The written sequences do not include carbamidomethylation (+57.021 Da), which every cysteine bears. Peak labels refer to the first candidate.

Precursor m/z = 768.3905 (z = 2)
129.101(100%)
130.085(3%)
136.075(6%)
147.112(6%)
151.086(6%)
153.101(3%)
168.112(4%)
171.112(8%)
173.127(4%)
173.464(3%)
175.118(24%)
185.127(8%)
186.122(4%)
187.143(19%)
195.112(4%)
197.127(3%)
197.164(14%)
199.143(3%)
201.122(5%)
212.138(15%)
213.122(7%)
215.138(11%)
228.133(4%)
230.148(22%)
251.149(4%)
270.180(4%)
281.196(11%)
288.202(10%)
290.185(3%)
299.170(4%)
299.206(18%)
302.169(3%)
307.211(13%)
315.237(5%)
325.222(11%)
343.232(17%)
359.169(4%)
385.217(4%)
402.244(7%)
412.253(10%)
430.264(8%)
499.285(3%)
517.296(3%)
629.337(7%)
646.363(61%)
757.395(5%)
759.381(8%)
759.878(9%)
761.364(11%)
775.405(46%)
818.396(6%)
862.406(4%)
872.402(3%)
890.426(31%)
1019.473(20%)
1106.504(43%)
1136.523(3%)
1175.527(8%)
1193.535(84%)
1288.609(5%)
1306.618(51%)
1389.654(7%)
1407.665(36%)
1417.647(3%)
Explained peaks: 173.127 int(IS-CO), 175.118 y_1, 187.143 int(TI-CO), 197.127 int(TI-H2O), 201.122 int(IS), 212.138 b_2-H2O, 213.122 b_2-NH3, 215.138 int(TI), 228.133 int(NL), 230.148 b_2, 288.202 y_2, 302.169 int(TIS), 315.237 a_3, 325.222 b_3-H2O, 343.232 b_3, 359.169 int(PFN), 385.217 y_3-NH3, 402.244 y_3, 412.253 b_4-H2O, 430.264 b_4, 499.285 b_5-H2O, 517.296 b_5, 629.337 y_5-NH3, 646.363 y_5, 757.395 y_6-H2O, 759.381 p-H2O++, 759.878 p-NH3++, 761.364 b_7, 775.405 y_6, 872.402 b_8-H2O, 890.426 y_7, 1019.473 y_8, 1106.504 y_9, 1175.527 y_10-H2O, 1193.535 y_10, 1288.609 y_11-H2O, 1306.618 y_11, 1389.654 y_12-H2O, 1407.665 y_12
Candidate: KTISSEDEPFNLR 0.99
Formula: C66H106N18O24
Calculated monoisotopic mass: 1534.7627 Da
Precursor error: +2.4 ppm
Explained intensity: 72%
Cleavages seen: 11 of 12
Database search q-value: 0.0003
Observed mass: 1534.766 Da
Order not fixed by the main ion series: P9-F10

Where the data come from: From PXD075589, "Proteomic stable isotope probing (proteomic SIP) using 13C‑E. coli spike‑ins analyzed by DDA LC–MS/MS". Sample details: organism: mouse gut microbiome with Escherichia coli spike-in; material: feces peptides spiked with E. coli peptides; treatment: 13C-labeled E. coli peptide spike-in; dose: 50 atom% 13C. Digestion protease: trypsin. MS instrument: Orbitrap Fusion | fragmentation: HCD.